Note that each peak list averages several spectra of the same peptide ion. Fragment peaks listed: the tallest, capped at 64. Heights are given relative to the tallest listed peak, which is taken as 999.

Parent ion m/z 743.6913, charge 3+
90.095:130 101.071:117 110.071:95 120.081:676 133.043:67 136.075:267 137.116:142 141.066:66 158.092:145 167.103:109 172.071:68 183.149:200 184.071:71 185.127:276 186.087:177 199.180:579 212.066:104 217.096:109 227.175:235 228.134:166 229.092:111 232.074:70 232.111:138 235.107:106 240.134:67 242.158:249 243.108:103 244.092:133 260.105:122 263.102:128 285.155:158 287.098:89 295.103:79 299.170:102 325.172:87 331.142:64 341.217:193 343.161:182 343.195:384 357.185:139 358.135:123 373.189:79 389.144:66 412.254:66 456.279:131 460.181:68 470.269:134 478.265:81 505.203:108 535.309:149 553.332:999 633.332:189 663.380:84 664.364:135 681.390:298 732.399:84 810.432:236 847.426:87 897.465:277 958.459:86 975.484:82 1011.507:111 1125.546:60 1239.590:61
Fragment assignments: 185.13 -> y1 | 343.20 -> y3 | 456.28 -> y4 | 553.33 -> y5 | 681.39 -> y6 | 810.43 -> y7 | 897.47 -> y8 | 1011.51 -> y9 | 1125.55 -> y10 | 1239.59 -> y11 | 263.10 -> b2 | 505.20 -> b5 | 663.38 -> y6-H2O | 664.36 -> y6-NH3 | 235.11 -> a2 | 158.09 -> int. NA-CO | 172.07 -> int. GN | 186.09 -> int. NA | 199.18 -> int. LL-CO | 227.18 -> int. LL | 228.13 -> int. LN | 229.09 -> int. NN | 232.07 -> int. AC[Carbamidomethyl] | 232.11 -> int. C[Carbamidomethyl]V-CO | 243.11 -> int. GNA | 260.11 -> int. C[Carbamidomethyl]V | 287.10 -> int. DGN | 331.14 -> int. AC[Carbamidomethyl]V | 341.22 -> int. LLN | 358.14 -> int. DGNA | 373.19 -> int. C[Carbamidomethyl]VL | 101.07 -> immonium Q | 120.08 -> immonium F | 133.04 -> immonium C(cam)
Likeliest peptide: FDGNAC[Carbamidomethyl]VLLNNNSEQPIGTR[Label:13C(6)15N(4)]
ID confidence: 0.99
PTMs: carbamidomethylation on C6 and a heavy SILAC label on R20
Calculated mass: 2228.0519 Da
Matched intensity: 65%
Protein match: Large ribosomal subunit protein uL14 (rplN, P0ADY3)
Position in protein: 79-98
Protein's organism: Escherichia coli
Residues the ladder does not order: F1-D2, G3-A5, C6-L9, G18-T19

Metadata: Organism: Escherichia coli. How were the ions fragmented? By HCD.